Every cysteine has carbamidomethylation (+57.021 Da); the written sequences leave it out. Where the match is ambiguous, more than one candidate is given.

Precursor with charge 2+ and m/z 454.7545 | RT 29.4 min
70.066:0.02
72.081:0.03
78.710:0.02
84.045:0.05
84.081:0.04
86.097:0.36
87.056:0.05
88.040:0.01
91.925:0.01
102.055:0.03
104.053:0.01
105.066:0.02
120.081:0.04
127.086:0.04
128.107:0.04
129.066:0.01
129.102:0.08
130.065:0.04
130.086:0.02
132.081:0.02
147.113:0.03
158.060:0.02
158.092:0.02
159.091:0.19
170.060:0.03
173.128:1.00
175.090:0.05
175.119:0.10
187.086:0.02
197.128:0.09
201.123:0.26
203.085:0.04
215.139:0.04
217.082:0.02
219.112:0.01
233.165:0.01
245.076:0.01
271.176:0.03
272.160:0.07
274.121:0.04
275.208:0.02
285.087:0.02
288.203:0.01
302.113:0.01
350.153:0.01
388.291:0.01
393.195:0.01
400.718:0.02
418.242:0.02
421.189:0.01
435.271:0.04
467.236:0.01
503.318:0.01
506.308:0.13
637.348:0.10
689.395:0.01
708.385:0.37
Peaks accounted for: 86.097 (imm(L/I)) | 104.053 (imm(M)) | 120.081 (imm(F)) | 158.092 (y1-NH3) | 173.128 (a2) | 175.090 (AM-CO internal) | 175.119 (y1) | 201.123 (b2) | 203.085 (AM internal) | 219.112 (AF internal) | 271.176 (y2-NH3) | 272.160 (b3) | 274.121 (AMA internal) | 288.203 (y2) | 350.153 (MAF internal) | 418.242 (y3-NH3) | 421.189 (AMAF internal) | 435.271 (y3) | 506.308 (y4) | 637.348 (y5) | 708.385 (y6)
Suggested sequence: SIAMAFLR, 0.99
Modified residues: none | Calculated monoisotopic mass: 907.4950 Da | Error: -0.6 ppm | Source protein: Aminomethyltransferase (gcvT, B5Y9D5)

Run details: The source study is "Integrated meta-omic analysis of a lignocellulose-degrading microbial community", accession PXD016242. Experimental condition: organism: SEM1b microbial consortium (Ruminiclostridium thermocellum, Coprothermobacter proteolyticus, Methanothermobacter thermautotrophicus and others); material: cells from culture; medium: spruce cellulose medium; time: 13 h. The proteins had been digested by trypsin. Instrument: Q Exactive, HCD.